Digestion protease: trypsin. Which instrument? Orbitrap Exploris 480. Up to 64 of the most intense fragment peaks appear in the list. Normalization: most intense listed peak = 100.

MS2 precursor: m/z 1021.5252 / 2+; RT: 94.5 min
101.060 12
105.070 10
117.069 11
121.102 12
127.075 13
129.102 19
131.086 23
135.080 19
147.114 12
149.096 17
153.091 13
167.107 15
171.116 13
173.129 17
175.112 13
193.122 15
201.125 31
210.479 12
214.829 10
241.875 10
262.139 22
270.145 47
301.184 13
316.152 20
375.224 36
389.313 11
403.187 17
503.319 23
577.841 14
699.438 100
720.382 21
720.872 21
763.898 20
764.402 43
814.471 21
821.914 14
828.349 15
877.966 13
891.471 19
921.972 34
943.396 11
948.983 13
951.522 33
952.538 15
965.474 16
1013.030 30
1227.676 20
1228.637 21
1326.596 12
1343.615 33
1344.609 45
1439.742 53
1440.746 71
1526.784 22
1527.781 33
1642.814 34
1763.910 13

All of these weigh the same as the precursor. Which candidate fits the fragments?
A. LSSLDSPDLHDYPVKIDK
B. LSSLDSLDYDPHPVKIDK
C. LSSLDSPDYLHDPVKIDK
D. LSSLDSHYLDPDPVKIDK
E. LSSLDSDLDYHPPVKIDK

Result: C, LSSLDSPDYLHDPVKIDK. Matched b and y ions per candidate: 13 for A, 12 for B, 15 for C, 13 for D and 12 for E.

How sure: very high, 99%
Peak identities: 147.114 [y1], 262.139 [y2], 375.224 [y3], 503.319 [y4], 699.438 [y6], 814.471 [y7], 951.522 [y8], 1227.676 [y10], 1439.742 [y12], 720.382 [y12^2], 1526.784 [y13], 763.898 [y13^2], 877.966 [y15^2], 201.125 [b2], 1343.615 [b12], 129.102 [y1-H2O], 270.145 [b3-H2O], 1763.910 [b16-NH3], 173.129 [a2], 1013.030 [parent-NH3^2], 316.152 [int SLD], 1344.609 [b12 isotope], 1440.746 [y12 isotope], 1527.781 [y13 isotope]